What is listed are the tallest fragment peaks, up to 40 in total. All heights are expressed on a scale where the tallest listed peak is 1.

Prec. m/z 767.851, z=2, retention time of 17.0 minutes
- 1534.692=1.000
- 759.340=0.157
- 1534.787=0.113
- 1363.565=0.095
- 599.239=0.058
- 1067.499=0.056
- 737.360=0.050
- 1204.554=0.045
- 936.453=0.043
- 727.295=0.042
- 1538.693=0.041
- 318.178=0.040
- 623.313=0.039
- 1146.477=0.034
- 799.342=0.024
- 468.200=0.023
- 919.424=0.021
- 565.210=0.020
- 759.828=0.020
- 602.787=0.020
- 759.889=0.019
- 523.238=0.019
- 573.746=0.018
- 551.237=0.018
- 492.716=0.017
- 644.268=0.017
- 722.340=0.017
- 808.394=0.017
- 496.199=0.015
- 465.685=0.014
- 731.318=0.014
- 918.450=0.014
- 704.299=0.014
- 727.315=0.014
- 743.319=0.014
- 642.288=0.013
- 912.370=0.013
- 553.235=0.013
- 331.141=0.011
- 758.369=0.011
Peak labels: 318.18: y3, 623.31: y6, 737.36: y7, 808.39: y8, 936.45: y9, 1067.50: y10, 1204.55: y11, 602.79: y11^2+, 331.14: b3, 468.20: b4, 599.24: b5, 727.30: b6, 912.37: b8, 1146.48: b10, 573.75: b10^2+, 919.42: y9-NH3, 759.34: p-NH3^2+, 1534.69: p
Candidate: GIC[Carbamidomethyl]HMQANAYANGK
Match probability: 99%
Close rivals: none
PTMs: carbamidomethylation on C3
Elemental formula: C63H99N21O20S2
Calculated monoisotopic mass: 1533.6817 Da
Matched intensity: 75%
Protein match: Multifunctional fusion protein (fabZ, A0A1M5SPV4)
Species: Flavobacterium johnsoniae
Residues the ladder does not order: G1-C3, A9-Y10, N12-K14

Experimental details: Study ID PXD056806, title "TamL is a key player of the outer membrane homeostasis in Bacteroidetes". The sample derives from Flavobacterium johnsoniae. Sample conditions: medium: CYE medium. Proteolysis was carried out with trypsin. Tandem mass spectra were obtained on timsTOF Pro.